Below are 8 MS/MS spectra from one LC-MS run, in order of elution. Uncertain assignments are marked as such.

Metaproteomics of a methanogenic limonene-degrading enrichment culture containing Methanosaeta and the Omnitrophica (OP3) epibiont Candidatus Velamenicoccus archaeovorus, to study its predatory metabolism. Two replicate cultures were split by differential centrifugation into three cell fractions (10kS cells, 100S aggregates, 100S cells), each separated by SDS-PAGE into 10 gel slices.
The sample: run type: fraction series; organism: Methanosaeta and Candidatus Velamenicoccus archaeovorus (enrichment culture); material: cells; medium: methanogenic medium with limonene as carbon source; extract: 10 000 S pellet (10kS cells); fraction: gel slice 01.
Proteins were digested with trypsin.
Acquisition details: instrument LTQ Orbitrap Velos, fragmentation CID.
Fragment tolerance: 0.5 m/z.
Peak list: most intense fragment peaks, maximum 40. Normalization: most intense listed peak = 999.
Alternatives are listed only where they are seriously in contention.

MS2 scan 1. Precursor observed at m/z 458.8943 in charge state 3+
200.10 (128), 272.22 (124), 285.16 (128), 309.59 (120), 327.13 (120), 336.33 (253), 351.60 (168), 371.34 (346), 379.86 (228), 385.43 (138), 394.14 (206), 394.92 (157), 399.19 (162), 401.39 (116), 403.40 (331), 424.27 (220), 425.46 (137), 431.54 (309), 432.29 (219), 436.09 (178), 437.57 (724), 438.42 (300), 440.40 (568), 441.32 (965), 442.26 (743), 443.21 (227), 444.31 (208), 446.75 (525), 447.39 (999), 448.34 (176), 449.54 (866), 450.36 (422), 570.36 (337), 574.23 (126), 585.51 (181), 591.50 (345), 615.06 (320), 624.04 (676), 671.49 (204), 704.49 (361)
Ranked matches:
  KGM(+15.99)EELTQASHK - 0.90
Fragment assignments: y3 at 371.34, y5 at 570.36, y6 at 671.49, y6²⁺ at 336.33, y11²⁺ at 624.04, b5 at 591.50, b6 at 704.49, b7²⁺ at 403.40, b11²⁺ at 615.06, y4-H2O at 424.27

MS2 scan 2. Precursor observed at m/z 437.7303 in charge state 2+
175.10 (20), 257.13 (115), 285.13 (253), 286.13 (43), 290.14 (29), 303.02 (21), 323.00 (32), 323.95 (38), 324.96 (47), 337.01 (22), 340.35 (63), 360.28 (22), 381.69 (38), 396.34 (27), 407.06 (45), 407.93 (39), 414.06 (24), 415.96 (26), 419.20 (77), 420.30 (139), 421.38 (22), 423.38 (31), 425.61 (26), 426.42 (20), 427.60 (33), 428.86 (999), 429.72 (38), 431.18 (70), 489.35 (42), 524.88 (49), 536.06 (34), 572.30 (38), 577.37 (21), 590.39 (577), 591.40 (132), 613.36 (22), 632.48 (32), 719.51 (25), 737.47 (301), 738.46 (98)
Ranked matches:
  HFTNLSR - 0.90
Fragment assignments: y1 at 175.10, y4 at 489.35, y5 at 590.39, y6 at 737.47, b2 at 285.13, b5 at 613.36, y5-H2O at 572.30, y6-H2O at 719.51, a2 at 257.13, precursor-H2O²⁺ at 428.86, y5+i at 591.40, y6+i at 738.46

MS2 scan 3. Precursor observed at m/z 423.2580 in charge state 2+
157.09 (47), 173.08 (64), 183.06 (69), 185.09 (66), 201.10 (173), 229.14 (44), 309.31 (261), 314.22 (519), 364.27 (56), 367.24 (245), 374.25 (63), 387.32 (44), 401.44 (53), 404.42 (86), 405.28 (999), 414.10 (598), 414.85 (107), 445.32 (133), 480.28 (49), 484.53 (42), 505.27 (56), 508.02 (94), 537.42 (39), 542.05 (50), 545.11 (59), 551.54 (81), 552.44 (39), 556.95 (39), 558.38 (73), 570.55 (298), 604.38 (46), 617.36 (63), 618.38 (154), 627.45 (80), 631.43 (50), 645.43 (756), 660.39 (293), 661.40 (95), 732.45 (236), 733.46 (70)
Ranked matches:
  ISSIAGVAK - 0.95
Fragment assignments: y4 at 374.25, y5 at 445.32, y6 at 558.38, y7 at 645.43, y8 at 732.45, b2 at 201.10, y7-H2O at 627.45, y7-H2O²⁺ at 314.22, b2-H2O at 183.06, a2 at 173.08, precursor-H2O²⁺ at 414.10, y8+i at 733.46

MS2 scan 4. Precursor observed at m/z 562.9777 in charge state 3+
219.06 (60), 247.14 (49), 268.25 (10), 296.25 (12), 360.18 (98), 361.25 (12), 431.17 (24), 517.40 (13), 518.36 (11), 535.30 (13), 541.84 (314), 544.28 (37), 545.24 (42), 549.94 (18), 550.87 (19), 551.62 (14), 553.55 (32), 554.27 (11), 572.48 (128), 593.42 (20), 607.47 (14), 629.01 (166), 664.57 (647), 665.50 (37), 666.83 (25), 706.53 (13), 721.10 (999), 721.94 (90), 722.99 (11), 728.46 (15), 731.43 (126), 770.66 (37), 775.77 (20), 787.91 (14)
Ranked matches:
  M(+15.99)VIAIPSGITEVERR - 0.90
Fragment assignments: y10²⁺ at 572.48, y11²⁺ at 629.01, y12²⁺ at 664.57, y13²⁺ at 721.10, y14²⁺ at 770.66, b2 at 247.14, b3 at 360.18, b4 at 431.17, b5 at 544.28, a2 at 219.06, b3+i at 361.25

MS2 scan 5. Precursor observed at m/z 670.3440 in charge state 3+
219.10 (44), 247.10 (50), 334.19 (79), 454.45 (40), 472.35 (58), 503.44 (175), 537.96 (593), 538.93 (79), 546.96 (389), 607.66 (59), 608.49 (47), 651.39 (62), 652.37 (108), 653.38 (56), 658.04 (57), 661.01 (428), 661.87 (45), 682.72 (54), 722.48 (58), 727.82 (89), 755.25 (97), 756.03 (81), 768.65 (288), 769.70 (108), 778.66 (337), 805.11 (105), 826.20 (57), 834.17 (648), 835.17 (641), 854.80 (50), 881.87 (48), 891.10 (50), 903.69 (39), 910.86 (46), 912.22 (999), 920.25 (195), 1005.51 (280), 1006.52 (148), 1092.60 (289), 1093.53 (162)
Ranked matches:
  SVGVMGDERTYENVIALR - 0.35
  none of these - 0.65
Fragment assignments: y4 at 472.35, y11²⁺ at 682.72, y13²⁺ at 768.65, y14²⁺ at 834.17, y16²⁺ at 912.22, b15²⁺ at 826.20, y4-H2O at 454.45

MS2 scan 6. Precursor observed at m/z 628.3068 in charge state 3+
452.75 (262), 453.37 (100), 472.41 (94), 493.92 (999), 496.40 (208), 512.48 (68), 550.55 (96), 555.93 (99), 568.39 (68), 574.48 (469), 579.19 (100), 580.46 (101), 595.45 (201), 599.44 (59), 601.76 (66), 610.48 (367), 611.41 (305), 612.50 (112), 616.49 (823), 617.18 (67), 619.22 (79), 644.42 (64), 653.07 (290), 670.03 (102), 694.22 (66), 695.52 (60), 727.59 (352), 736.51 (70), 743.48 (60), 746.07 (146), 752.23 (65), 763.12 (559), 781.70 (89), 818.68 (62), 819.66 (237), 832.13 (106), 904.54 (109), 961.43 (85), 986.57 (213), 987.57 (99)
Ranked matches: no reliable match

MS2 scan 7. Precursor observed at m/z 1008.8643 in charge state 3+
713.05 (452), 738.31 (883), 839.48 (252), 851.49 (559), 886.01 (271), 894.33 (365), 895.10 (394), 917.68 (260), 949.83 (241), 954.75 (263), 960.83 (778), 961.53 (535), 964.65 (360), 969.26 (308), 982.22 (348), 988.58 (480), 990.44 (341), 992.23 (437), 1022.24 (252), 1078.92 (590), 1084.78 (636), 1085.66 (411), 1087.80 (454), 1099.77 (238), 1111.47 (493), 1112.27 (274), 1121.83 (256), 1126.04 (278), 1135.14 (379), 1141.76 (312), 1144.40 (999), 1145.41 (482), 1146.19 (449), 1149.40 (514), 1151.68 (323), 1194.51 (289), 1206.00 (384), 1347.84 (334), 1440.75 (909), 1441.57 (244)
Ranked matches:
  KGQLIILESTTYPGTTEEVLLPM(+15.99)FEAK - 0.60
  none of these - 0.40
Fragment assignments: y6 at 738.31, y7 at 851.49, y8 at 964.65, y15²⁺ at 839.48, b12 at 1347.84, b20²⁺ at 1087.80, b21²⁺ at 1144.40, y18²⁺ or b19-H2O²⁺ at 1022.24

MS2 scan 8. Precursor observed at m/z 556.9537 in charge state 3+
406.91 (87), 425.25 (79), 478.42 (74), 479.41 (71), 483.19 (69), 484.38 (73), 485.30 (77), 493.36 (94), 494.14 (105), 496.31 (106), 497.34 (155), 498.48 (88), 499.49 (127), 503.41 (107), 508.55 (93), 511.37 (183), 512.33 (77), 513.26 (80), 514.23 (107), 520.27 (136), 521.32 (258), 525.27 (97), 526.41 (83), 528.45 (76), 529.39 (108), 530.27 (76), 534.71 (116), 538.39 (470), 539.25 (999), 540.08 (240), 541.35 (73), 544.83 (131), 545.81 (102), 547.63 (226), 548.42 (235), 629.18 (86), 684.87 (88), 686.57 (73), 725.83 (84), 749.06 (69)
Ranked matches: unidentified